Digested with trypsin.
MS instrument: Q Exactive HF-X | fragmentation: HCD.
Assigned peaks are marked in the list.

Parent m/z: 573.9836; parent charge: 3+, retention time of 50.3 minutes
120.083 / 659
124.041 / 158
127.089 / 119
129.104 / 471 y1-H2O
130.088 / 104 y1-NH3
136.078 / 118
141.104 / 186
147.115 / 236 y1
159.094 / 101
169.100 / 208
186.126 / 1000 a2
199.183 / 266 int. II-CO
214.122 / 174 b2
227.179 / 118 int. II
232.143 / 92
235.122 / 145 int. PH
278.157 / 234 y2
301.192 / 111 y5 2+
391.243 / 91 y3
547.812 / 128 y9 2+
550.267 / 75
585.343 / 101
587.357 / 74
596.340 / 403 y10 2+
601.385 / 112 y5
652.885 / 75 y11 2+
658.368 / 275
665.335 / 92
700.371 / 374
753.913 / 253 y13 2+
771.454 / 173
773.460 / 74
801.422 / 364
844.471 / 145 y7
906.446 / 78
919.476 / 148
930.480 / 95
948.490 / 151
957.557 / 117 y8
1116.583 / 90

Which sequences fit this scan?
NVSDLPHINEPIIMK
P(correct): 99%

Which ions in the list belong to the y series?
y1, y2, y3, y5, y7, y8, y9, y10, y11 and y13.